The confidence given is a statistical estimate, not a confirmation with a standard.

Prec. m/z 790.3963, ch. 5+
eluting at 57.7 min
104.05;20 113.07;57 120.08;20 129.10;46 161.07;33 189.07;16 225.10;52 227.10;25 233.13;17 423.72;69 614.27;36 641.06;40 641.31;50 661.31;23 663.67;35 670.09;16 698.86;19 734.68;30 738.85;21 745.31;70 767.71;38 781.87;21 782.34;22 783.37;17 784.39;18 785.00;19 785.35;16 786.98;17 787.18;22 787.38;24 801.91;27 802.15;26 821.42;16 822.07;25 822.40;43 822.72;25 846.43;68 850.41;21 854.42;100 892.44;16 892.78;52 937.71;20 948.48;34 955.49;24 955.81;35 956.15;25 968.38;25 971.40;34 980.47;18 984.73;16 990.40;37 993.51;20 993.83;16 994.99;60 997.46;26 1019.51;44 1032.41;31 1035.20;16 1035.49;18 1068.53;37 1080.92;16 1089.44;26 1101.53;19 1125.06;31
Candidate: SHNQFMPELSTPTKTPYPSTNIHDQHLPQQSSATK (0.90)
Mass error: +13.7 ppm
Bond coverage: 10 of 34
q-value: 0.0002
Precursor neutral mass: 3946.945 Da
Peaks accounted for: 745.31 -> b6; 423.72 -> y8++; 846.43 -> y8; 994.99 -> y18++; 225.10 -> b2; 892.78 -> y24+++; 129.10 -> y1-H2O; 1068.53 -> y29+++; 614.27 -> b5; 663.67 -> y18+++; 971.40 -> b8; 1125.06 -> y20++; 787.38 -> p-NH3^5 13C2; 955.49 -> y26+++; 787.18 -> p-NH3^5 13C; 850.41 -> b15++; 738.85 -> y13++; 104.05 -> imm M; 120.08 -> imm F; 980.47 -> b17++; 786.98 -> p-NH3^5

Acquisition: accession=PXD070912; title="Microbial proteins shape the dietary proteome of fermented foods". Sample details: material: tempeh; extract: SDS lysate, S-Trap tryptic peptides. Peptides were generated by digestion with trypsin. Mass spectrometer: Orbitrap Exploris 480. Fragmentation method: HCD.